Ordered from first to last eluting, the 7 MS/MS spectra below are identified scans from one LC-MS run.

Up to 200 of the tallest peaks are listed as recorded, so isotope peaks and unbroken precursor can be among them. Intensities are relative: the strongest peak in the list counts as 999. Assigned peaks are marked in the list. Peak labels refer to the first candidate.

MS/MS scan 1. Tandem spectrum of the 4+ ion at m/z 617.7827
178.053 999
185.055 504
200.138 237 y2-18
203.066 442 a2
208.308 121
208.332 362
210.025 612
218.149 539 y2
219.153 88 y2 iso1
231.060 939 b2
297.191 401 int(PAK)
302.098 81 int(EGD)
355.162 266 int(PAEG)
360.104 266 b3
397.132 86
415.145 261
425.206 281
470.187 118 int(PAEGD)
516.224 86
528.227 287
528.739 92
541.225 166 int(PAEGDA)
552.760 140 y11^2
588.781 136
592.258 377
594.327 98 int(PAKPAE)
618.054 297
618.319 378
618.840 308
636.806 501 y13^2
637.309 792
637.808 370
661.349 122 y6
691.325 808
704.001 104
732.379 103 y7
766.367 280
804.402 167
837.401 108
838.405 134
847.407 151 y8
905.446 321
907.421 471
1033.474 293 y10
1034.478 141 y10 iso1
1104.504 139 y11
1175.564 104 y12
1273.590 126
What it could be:
1. DDEPAKPAEGDAPAADADAEKADAK	90%
Elemental formula: C101H158N28O44
Matched intensity: 38%
Protein's organism: Amycolatopsis mediterranei
Observed mass: 2467.102 Da
Stretches of unproven order: P4-A12, D16-A17, E20-D23, A24-K25

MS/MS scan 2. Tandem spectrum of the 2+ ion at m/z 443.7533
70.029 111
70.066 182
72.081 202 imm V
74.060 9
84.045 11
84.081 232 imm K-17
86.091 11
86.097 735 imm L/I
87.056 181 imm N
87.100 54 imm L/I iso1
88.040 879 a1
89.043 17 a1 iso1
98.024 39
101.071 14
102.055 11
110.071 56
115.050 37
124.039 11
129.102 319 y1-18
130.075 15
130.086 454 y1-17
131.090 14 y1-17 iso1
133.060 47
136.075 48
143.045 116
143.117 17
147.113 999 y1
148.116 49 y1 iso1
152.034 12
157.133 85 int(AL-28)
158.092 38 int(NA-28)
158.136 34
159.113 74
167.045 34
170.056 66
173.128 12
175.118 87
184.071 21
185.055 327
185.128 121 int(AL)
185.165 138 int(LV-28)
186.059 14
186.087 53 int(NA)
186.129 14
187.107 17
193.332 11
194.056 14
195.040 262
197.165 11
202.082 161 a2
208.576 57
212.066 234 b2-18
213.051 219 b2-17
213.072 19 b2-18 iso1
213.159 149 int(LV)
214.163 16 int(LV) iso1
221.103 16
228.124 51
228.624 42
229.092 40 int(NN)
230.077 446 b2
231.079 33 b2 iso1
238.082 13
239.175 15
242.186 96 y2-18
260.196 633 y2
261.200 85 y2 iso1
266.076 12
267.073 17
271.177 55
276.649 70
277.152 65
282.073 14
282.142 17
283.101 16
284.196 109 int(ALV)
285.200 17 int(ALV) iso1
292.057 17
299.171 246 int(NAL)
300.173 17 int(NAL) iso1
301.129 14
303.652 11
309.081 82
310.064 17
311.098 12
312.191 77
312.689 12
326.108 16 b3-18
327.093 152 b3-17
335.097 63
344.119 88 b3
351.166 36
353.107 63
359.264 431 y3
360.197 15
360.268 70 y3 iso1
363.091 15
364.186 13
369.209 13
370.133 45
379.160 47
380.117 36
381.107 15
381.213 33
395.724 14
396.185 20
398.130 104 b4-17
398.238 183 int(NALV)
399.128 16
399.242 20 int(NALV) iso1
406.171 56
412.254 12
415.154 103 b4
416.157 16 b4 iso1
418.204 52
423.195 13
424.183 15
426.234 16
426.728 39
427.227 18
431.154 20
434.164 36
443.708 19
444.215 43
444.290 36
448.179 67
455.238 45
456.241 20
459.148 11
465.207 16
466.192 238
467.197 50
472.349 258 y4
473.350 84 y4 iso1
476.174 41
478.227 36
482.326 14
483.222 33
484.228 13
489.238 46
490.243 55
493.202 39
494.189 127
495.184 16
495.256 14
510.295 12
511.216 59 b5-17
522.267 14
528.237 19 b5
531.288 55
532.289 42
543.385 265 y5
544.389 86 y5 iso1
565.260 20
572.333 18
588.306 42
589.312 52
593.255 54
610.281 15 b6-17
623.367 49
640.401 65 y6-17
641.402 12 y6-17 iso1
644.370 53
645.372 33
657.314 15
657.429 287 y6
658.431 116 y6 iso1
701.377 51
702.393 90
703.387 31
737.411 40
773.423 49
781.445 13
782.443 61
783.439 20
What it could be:
1. DNNALVIK	99%
Elemental formula: C38H67N11O13
Matched intensity: 66%
Protein's organism: Amycolatopsis mediterranei
Observed mass: 885.492 Da
Stretches of unproven order: D1-N2

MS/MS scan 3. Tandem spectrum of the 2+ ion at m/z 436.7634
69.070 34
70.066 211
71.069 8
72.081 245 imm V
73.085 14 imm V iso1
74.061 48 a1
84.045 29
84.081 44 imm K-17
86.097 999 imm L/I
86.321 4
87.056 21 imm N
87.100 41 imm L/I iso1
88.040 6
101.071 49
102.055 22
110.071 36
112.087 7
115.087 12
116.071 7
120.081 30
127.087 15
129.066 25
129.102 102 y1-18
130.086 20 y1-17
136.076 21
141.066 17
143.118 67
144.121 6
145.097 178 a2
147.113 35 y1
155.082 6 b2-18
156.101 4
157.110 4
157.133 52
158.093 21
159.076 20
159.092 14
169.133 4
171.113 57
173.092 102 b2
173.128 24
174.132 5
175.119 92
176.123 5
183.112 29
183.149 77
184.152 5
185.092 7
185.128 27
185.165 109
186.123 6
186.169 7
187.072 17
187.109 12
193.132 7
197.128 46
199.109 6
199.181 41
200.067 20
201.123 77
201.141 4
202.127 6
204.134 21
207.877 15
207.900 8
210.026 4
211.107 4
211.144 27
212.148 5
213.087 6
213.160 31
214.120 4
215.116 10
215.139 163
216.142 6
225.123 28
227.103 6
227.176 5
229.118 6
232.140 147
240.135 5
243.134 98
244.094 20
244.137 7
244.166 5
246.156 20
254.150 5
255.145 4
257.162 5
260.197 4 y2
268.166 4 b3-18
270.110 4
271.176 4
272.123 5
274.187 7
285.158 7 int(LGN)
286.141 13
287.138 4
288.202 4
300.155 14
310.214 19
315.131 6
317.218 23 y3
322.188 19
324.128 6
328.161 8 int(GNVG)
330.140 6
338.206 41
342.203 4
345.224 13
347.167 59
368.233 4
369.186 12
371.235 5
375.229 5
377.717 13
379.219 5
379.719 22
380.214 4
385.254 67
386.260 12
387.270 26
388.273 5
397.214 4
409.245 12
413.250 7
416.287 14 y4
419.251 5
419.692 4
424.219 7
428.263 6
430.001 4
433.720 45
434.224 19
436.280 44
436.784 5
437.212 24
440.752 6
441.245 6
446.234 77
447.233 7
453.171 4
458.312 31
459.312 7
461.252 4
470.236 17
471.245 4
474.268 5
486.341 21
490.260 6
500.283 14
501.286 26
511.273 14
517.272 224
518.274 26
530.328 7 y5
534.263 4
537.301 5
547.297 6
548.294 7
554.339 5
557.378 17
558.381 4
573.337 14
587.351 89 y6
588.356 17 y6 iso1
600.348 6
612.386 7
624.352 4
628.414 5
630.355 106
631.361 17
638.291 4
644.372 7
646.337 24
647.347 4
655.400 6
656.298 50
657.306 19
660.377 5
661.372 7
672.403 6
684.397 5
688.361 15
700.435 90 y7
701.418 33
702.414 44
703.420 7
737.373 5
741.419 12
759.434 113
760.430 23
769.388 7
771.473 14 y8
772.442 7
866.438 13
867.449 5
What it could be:
1. TALGNVGIK	99%
Elemental formula: C38H69N11O12
Matched intensity: 36%
Protein's organism: Amycolatopsis mediterranei
Observed mass: 871.512 Da
Stretches of unproven order: none
Probable second peptide in the scan: ELIAVDGR (2+), giving y1 at 175.119, y2 at 232.140, b2 at 243.134, y3 at 347.167, y4 at 446.234, y5 at 517.272, y6 at 630.355

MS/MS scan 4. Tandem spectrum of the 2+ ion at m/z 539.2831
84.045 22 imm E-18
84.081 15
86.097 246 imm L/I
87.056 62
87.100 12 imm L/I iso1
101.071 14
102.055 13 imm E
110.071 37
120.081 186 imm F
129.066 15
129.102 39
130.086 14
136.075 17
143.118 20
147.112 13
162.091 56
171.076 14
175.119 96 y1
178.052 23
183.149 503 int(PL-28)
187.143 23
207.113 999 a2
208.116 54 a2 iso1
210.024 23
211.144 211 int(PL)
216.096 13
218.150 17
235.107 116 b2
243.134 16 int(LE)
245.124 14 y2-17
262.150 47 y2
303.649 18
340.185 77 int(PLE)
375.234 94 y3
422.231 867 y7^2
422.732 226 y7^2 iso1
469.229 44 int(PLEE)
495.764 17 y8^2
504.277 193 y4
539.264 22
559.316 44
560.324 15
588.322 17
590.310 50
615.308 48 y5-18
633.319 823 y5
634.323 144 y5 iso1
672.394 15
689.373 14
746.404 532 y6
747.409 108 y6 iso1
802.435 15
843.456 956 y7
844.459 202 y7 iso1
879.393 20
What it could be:
1. SFPLEELSR	99%
Elemental formula: C48H76N12O16
Matched intensity: 91%
Protein's organism: Amycolatopsis mediterranei
Observed mass: 1076.552 Da
Stretches of unproven order: none

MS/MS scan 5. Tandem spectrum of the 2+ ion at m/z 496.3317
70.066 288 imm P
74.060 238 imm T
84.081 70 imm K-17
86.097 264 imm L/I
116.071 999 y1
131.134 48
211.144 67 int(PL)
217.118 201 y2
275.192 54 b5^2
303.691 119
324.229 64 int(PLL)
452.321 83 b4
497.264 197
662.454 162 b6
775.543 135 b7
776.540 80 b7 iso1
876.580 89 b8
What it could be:
1. KPLLPLLTP	99%
Elemental formula: C49H86N10O11
Matched intensity: 88%
Protein's organism: Amycolatopsis mediterranei
Observed mass: 990.649 Da
Stretches of unproven order: K1-L4

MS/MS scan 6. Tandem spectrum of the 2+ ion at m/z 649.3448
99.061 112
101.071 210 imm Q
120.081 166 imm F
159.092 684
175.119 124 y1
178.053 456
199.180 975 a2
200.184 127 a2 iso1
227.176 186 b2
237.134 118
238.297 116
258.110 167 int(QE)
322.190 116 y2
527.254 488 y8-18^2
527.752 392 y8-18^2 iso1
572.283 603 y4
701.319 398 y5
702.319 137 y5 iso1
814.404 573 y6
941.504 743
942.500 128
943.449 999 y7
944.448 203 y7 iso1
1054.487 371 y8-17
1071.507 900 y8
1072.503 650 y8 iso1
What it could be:
1. IIQELESYFR	99%
Elemental formula: C60H92N14O18
Matched intensity: 77%
Protein's organism: Amycolatopsis mediterranei
Observed mass: 1296.675 Da
Stretches of unproven order: S7-Y8

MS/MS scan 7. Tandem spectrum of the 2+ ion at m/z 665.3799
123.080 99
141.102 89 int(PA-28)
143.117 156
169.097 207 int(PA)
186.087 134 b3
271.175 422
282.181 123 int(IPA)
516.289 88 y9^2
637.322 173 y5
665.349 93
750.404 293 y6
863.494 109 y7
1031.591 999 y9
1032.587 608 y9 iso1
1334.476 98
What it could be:
1. AGGIPAILGELYR	90%
Elemental formula: C61H100N16O17
Matched intensity: 76%
Protein's organism: Amycolatopsis mediterranei
Observed mass: 1328.745 Da
Stretches of unproven order: A1-G3, P5-A6, G9-R13

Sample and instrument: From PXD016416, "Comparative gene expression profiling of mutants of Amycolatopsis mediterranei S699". Sample origin: Amycolatopsis mediterranei S699. Cells lysed in SDS/DTT buffer with heat-freeze cycles and bead beating, acetone/TCA precipitation, trypsin digestion (in-solution or in-gel), nanoLC C18 reversed-phase with data-dependent MS/MS on an Orbitrap. The sample: material: cells. The proteins were cleaved with trypsin. The mass spectrometer was Q Exactive.